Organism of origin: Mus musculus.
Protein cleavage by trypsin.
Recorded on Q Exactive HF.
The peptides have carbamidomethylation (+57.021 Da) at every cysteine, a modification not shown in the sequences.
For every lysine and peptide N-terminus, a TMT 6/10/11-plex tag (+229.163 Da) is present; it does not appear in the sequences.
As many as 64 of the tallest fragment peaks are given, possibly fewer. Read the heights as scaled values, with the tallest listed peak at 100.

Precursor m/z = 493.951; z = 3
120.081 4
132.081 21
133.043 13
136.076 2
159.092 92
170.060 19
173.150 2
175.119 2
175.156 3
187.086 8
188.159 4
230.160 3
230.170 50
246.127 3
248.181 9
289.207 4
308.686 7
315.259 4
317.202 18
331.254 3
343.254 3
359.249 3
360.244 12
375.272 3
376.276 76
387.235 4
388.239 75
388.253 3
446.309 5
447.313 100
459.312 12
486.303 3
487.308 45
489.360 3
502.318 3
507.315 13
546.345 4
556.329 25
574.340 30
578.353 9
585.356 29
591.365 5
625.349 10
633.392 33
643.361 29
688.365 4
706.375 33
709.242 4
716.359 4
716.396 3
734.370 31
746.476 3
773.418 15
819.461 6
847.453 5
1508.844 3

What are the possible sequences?
1. SAVSCLWAK	99%

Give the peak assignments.
y1: 376.28
y2: 447.31
y3: 633.39
y4: 746.48
b1: 317.20
b2: 388.24
b3: 487.31
b4: 574.34
b5: 734.37
b6: 847.45
y1-NH3: 359.25
y3-NH3++: 308.69
b4-H2O: 556.33
b5-H2O: 716.36
a1: 289.21
a2: 360.24
a3: 459.31
a4: 546.35
a5: 706.38
a6: 819.46
imm. C(cam): 133.04
imm. W: 159.09
whole tag: 230.17

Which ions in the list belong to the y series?
y1, y2, y3 and y4.